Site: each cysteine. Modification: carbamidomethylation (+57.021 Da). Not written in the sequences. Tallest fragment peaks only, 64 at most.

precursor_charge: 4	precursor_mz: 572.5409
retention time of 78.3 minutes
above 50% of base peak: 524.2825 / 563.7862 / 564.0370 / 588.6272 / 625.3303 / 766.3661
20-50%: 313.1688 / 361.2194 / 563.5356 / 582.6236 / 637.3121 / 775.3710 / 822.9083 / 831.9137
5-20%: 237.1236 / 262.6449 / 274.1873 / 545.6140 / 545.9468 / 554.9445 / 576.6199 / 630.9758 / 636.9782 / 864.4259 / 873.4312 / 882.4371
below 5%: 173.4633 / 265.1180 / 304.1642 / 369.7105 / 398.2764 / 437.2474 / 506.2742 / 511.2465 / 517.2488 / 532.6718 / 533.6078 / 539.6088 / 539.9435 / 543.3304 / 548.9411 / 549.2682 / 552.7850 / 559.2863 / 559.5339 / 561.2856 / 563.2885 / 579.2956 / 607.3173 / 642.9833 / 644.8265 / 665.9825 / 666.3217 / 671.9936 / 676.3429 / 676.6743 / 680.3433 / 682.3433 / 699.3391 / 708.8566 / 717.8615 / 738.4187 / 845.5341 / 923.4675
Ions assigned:
y4 524.28
y5 625.33
b16+++ 588.63
b14-H2O++ 766.37
y3 361.22
b14++ 775.37
b15++ 831.91
b15-H2O++ 822.91
y5++ 313.17
b16-H2O++ 873.43
b16++ 882.44
b15+++ 554.94
y4++ 262.64
y2 274.19
TY-CO internal 237.12
y6++ 369.71
b18+++ 671.99
y18+++ 682.34
y5-H2O++ 304.16
b17+++ 642.98
b14+++ 517.25
TY internal 265.12
y5-H2O 607.32
b13-H2O++ 708.86
b11-H2O++ 644.83
b12-H2O++ 680.34
y4-H2O 506.27
y6 738.42
b13++ 717.86
Rank 1: ELAEQTRNHLNAGDITYSVR [high]
Chemical formula: C96H155N31O34 | Calculated mass: 2286.1353 Da | Explained intensity: 64% | Bonds covered: 7 of 19 | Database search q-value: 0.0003 | Taxon: Mus musculus | Precursor neutral mass: 2286.134 Da

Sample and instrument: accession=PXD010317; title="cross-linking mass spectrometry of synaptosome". Sample source (organism): Mus musculus. Sample details: run type: fraction series; strain: C57BL/6; material: hippocampus; extract: synaptosome fraction; treatment: DSSO cross-linking; fraction: SCX fraction 18. Peptides were produced with trypsin as the protease. Mass spectrometer: LTQ Orbitrap Elite. Fragmentation method: CID.